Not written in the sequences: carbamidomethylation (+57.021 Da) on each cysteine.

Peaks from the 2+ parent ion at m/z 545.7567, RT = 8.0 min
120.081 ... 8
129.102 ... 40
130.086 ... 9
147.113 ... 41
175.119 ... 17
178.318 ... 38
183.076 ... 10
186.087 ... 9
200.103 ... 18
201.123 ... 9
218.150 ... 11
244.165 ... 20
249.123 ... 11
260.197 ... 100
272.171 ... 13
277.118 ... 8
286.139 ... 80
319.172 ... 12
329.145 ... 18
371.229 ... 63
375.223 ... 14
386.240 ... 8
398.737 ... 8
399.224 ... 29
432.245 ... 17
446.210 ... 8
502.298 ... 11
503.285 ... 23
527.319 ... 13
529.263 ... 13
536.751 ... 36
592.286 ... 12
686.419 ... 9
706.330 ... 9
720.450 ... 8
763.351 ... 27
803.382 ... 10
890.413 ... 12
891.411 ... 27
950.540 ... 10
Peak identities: 175.12 = y1 +R | 319.17 = y3 +GS | 592.29 = y5 +CL | 706.33 = y6 +N | 763.35 = y7 +G | 891.41 = y8 +Q | 446.21 = y8²⁺ | 200.10 = b2 +QA | 183.08 = b2-NH3 | 536.75 = p-H2O²⁺
Possible peptides:
  QAQGNCLGSR (high, 99%)
Modified residues: only the fixed ones
Molecular formula: C41H71N17O16S
Explained intensity: 21%
Bonds covered: 6 of 9
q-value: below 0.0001
Measured neutral mass: 1089.499 Da

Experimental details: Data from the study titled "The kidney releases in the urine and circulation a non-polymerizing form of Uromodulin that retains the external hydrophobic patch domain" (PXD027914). Digestion: trypsin. The method of fragmentation was HCD.